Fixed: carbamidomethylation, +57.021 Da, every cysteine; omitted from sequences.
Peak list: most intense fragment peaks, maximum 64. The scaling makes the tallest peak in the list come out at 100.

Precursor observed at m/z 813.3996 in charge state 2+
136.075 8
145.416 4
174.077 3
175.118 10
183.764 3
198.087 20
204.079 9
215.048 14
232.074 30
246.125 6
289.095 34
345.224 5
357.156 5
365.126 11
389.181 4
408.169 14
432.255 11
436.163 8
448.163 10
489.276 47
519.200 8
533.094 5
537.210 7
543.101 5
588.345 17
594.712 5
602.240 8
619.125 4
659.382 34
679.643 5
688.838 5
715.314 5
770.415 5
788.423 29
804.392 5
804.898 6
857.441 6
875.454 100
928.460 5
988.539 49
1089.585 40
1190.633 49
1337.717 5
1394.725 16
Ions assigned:
y1: 175.118
y3: 345.224
y4: 432.255
y5: 489.276
y6: 588.345
y7: 659.382
y8: 788.423
y9: 875.454
y10: 988.539
y11: 1089.585
y12: 1190.633
y14: 1394.725
b2: 232.074
b3: 289.095
b4: 436.163
b5: 537.210
y8-H2O: 770.415
y9-H2O: 857.441
b5-H2O: 519.200
a2: 204.079
a4: 408.169
p-H2O^2: 804.392
int(CGF): 365.126
p-H2O^2 iso1: 804.898
Shortlist: {"ACGFTTLSEAVGSAVR": "confident, 99%"}
Modified residues: only the fixed ones
Formula: C68H112N20O24S
Calculated mass: 1624.7879 Da
Bonds covered: 13 of 15
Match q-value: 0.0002
Protein's organism: Mycolicibacterium smegmatis
Order not shown by the fragments: A1-C2, A14-V15

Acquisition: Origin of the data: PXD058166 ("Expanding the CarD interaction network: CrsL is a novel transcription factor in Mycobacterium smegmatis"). The sample was prepared from Mycolicibacterium smegmatis. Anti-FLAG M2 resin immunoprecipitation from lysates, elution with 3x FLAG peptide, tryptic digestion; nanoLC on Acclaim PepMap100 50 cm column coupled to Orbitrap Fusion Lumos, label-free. Sample details: material: cells; genotype: wild type (untagged); time: stationary phase (24 h); medium: Middlebrook 7H9 with 0.2% glycerol and 0.05% Tween 80; extract: anti-FLAG immunoprecipitation eluate. The digest was prepared with trypsin. Measured on Orbitrap Fusion Lumos (HCD).